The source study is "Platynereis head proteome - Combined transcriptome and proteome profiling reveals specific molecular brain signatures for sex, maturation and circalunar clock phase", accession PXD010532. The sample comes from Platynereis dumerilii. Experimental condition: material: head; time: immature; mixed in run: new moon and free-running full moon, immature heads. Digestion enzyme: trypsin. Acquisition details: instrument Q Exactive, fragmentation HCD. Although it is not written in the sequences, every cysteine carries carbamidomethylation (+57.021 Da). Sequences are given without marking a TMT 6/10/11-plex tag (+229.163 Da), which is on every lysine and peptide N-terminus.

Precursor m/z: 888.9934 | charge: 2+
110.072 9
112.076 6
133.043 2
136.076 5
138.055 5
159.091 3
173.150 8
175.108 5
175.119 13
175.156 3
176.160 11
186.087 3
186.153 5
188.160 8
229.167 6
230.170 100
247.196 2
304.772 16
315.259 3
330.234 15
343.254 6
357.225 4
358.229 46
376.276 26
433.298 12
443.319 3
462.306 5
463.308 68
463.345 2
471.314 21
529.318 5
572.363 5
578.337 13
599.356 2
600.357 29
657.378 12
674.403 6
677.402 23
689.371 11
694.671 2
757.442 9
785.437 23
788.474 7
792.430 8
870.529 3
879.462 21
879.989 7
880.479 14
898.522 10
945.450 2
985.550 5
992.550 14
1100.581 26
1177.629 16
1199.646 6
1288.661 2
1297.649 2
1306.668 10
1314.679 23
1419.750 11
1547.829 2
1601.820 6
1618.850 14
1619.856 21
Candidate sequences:
1. QLEGQLSDVN[+0.9840]SK, very strong, 99%
Monoisotopic mass: 1775.9671 Da
Mass error: +2.9 ppm
Explained intensity: 73%
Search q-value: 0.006
Neutral mass: 1775.972 Da
Residues the ladder does not order: none
Identified fragments:
110.072 9 none
112.076 6 none
133.043 2 none
136.076 5 none
138.055 5 none
159.091 3 none
173.150 8 none
175.108 5 none
175.119 13 none
175.156 3 none
176.160 11 none
186.087 3 int. GQ
186.153 5 none
188.160 8 none
229.167 6 none
230.170 100 intact tag
247.196 2 none
304.772 16 none
315.259 3 none
330.234 15 a1
343.254 6 none
357.225 4 none
358.229 46 b1
376.276 26 y1
433.298 12 none
443.319 3 a2
462.306 5 none
463.308 68 y2
463.345 2 none
471.314 21 b2
529.318 5 none
572.363 5 a3
578.337 13 y3
599.356 2 none
600.357 29 b3
657.378 12 b4
674.403 6 none
677.402 23 y4
689.371 11 none
694.671 2 none
757.442 9 a5
785.437 23 b5
788.474 7 none
792.430 8 y5
870.529 3 a6
879.462 21 y6
879.989 7 precursor-H2O++
880.479 14 precursor-NH3++
898.522 10 b6
945.450 2 none
985.550 5 b7
992.550 14 y7
1100.581 26 b8
1177.629 16 y9
1199.646 6 b9
1288.661 2 y10-H2O
1297.649 2 b10-NH3
1306.668 10 y10
1314.679 23 b10
1419.750 11 y11
1547.829 2 none
1601.820 6 none
1618.850 14 none
1619.856 21 none